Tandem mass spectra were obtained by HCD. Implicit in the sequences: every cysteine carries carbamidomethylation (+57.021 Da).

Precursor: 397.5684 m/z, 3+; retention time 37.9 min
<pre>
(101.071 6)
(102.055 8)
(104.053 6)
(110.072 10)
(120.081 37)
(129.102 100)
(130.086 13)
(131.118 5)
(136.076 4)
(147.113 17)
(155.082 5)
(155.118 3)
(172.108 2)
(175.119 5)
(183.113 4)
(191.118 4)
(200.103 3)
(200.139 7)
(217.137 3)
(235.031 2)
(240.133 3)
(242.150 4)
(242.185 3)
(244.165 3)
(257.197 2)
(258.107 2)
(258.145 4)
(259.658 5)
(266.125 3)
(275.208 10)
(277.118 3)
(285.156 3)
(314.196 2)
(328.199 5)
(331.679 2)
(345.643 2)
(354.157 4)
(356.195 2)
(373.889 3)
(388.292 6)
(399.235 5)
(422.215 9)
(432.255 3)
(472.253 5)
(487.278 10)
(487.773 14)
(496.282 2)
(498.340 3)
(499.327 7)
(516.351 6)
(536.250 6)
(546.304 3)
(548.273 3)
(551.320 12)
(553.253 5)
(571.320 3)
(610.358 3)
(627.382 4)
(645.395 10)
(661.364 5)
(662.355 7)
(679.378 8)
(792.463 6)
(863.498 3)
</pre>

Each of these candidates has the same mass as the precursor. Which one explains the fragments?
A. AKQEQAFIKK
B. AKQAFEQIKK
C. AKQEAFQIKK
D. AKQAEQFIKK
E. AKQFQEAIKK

AKQAFEQIKK (B).

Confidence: near certain, 99%
Peak annotations: imm(Q) 101.07, imm(E) 102.06, imm(F) 120.08, y1-H2O 129.10, y1-NH3 130.09, y1 147.11, QA-CO internal 172.11, b2-NH3 183.11, b4-H2O^2 191.12, QA internal 200.10, b2 200.14, QI internal 242.15, IK internal 242.19, y2-H2O 257.20, EQ internal 258.11, y2 275.21, FE internal 277.12, y5-H2O^2 314.20, b3 328.20, y9^3 373.89, y3 388.29, b4 399.24, y7^2 432.26, y8-H2O^2 487.28, y8-NH3^2 487.77, y8^2 496.28, y4-H2O 498.34, y4-NH3 499.33, y4 516.35, b5 546.30, y9-H2O^2 551.32, y5-H2O 627.38, y5 645.40, y6 792.46, y7 863.50